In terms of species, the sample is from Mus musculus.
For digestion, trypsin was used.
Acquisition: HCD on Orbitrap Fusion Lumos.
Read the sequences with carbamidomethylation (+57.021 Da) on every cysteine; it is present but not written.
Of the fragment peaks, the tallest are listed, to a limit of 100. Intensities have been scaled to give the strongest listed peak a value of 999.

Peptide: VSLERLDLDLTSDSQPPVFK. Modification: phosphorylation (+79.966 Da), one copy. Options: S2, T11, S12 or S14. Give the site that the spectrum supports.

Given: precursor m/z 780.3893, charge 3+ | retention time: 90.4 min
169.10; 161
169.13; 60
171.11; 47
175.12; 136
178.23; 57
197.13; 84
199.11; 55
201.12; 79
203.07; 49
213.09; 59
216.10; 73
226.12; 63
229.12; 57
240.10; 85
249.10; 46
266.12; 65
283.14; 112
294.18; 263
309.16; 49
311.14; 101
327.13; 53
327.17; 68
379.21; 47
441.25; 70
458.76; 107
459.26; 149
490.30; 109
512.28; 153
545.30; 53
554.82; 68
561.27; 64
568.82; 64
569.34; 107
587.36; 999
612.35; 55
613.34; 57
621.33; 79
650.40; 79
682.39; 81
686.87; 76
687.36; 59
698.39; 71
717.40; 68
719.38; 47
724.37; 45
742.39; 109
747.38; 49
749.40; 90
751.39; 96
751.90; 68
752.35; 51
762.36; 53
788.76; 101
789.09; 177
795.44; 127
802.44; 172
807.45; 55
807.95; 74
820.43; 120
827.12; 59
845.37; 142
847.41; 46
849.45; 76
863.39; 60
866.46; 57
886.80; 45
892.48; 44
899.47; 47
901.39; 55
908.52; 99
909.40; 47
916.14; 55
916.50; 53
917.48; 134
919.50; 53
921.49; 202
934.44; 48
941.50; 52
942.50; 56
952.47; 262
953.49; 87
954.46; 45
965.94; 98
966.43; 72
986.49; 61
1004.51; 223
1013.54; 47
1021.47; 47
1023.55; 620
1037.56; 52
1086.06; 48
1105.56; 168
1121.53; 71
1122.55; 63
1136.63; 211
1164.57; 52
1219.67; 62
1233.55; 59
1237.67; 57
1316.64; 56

The ions b9(2+) at 561.27, y10 at 1105.56 and b9 at 1121.53 fit S2 and not T11. S2, not S12, is consistent with y9 at 1004.51, y10 at 1105.56 and b9 at 1121.53. What is seen for y7 at 802.44, y9 at 1004.51 and y10 at 1105.56 fits S2 and does not fit S14. The modification lies on S2, hence VS(ph)LERLDLDLTSDSQPPVFK.

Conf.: 99%
Peak labels:
- 294.18: y2
- 197.13: y3(2+)
- 490.30: y4
- 587.36: y5
- 802.44: y7
- 917.48: y8
- 1004.51: y9
- 1105.56: y10
- 1121.53: b9
- 561.27: b9(2+)
- 698.39: y6-NH3
- 899.47: y8-H2O
- 986.49: y9-H2O
- 1316.64: y12-NH3
- 169.10: b2-H3PO4
- 795.44: b7-H3PO4
- 908.52: b8-H3PO4
- 1023.55: b9-H3PO4
- 512.28: b9-H3PO4(2+)
- 1136.63: b10-H3PO4
- 568.82: b10-H3PO4(2+)
- 1237.67: b11-H3PO4
- 201.12: LD-CO internal
- 203.07: SD internal
- 216.10: SQ internal
- 226.12: QP internal
- 229.12: LD internal
- 441.25: PPVF internal
Likely interfering peptide: HQILEQAVEDYAETVHQLSK [z=3] - b2 266.12, b3 379.21, b5 621.33, b6 749.40, b7 820.43, b8 919.50, y8 941.50